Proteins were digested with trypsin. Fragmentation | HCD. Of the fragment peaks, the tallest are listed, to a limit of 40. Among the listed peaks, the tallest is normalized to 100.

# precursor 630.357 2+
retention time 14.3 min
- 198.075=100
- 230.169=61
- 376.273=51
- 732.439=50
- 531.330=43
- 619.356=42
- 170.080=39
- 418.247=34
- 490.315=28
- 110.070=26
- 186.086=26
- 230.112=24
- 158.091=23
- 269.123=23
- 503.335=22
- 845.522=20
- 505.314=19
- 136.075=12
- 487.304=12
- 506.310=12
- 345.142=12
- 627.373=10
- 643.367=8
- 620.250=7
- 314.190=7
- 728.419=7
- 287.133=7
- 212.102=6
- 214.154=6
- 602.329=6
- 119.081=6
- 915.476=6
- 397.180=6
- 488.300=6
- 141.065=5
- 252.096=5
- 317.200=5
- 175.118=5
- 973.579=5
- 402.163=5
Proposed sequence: NATQILNEK[TMT6plex] - very strong
Calculated monoisotopic mass: 1258.7084 Da; Explained intensity: 44%; Cleavages seen: 7 of 8; Measured neutral mass: 1258.699 Da; Order not fixed by the main ion series: N1-A2
Fragment ions: 158.091 = a2, 186.086 = b2, 230.169 = cleaved tag, 269.123 = b3-H2O, 287.133 = b3, 376.273 = y1, 397.180 = b4-H2O, 487.304 = y2-H2O, 505.314 = y2, 602.329 = y3-NH3, 619.356 = y3, 732.439 = y4, 845.522 = y5, 973.579 = y6